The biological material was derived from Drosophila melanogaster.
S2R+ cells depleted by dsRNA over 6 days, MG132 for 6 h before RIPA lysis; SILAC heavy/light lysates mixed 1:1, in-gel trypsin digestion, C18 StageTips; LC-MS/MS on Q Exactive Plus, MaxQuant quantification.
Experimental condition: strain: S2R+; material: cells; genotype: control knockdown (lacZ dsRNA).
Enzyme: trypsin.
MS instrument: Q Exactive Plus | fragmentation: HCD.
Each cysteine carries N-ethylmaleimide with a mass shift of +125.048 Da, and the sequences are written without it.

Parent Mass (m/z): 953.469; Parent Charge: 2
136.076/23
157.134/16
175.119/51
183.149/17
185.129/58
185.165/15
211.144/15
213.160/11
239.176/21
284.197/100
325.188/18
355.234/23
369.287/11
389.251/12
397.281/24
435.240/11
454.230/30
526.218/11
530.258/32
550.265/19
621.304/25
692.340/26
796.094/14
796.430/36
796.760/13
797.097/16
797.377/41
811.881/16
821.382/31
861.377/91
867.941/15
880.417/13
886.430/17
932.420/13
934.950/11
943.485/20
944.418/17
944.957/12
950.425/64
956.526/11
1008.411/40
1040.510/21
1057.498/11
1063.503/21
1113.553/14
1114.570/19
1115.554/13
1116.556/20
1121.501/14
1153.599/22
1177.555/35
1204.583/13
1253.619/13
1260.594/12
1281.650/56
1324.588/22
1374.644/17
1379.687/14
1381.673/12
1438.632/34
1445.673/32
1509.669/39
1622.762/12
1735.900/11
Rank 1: ALVIANM(+15.99)NIEEAADM(+15.99)LR
Probability correct: 0.99
Monoisotopic mass: 1904.9336 Da
Backbone bonds with an ion: 14 of 16
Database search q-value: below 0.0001
Precursor neutral mass: 1904.923 Da
Peaks accounted for:
mz,ion
175.119,y1
435.240,y3
550.265,y4
621.304,y5
692.340,y6
821.382,y7
950.425,y8
1063.503,y9
1177.555,y10
1324.588,y11
1438.632,y12
1509.669,y13
1622.762,y14
811.881,y14^2+
185.129,b2
284.197,b3
397.281,b4
956.526,b9
886.430,y8-CH4SO
932.420,y8-H2O
1113.553,y10-CH4SO
1260.594,y11-CH4SO
1445.673,y13-CH4SO
157.134,a2
369.287,a4
944.957,parent-NH3^2+
185.165,LV-CO internal
213.160,LV internal